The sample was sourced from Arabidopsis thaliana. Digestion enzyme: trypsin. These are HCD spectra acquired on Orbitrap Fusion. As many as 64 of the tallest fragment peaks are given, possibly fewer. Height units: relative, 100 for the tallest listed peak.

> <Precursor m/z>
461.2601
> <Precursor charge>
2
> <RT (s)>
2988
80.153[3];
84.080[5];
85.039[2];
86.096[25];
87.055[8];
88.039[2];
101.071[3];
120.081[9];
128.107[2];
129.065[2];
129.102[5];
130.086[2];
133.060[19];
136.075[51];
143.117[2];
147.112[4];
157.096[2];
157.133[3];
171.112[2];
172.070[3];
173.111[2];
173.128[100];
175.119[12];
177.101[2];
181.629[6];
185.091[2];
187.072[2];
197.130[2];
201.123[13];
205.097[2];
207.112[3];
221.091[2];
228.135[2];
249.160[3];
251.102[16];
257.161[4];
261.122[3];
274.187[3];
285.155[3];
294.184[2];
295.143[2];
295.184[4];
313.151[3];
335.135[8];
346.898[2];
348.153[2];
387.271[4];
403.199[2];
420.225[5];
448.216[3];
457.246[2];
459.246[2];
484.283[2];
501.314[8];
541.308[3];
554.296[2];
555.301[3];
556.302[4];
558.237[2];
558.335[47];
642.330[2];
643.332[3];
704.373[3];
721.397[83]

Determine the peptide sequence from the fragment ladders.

The 2+ precursor at m/z 461.2601 corresponds to a neutral mass of 920.506 Da.

y-ion ladder, read starting at the C-terminus, from H2O plus a proton (19.018):
y1 175.119: +156.101 = R
y2 274.187: +99.068 = V
y3 387.271: +113.084 = L/I
y4 501.314: +114.043 = N
y5 558.335: +57.021 = G
y6 721.397: +163.062 = Y
Taking the last y ion from MH+ leaves 200.12 = a gap that may be L/I + S, or T + V (this step gives no order)

So far the sequence reads [200.12 Da]YGNLVR, with masses in place of the unread parts. L = Leu or Ile.

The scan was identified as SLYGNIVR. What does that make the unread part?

200.12 Da is SL, whose residues add up to 200.116.
The peptide's calculated mass is 920.508 Da.

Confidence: high, 99%
Ion assignments: 86.096: immonium L/I, 87.055: immonium N, 136.075: immonium Y, 172.070: internal GN, 173.128: a2+, 175.119: y1+, 201.123: b2+, 221.091: internal YG, 228.135: internal NI, 257.161: y2-NH3+, 274.187: y2+, 285.155: internal GNI, 335.135: internal YGN, 387.271: y3+, 403.199: b4-H2O+, 448.216: internal LYGN, 484.283: y4-NH3+, 501.314: y4+, 541.308: y5-NH3+, 558.335: y5+, 704.373: y6-NH3+, 721.397: y6+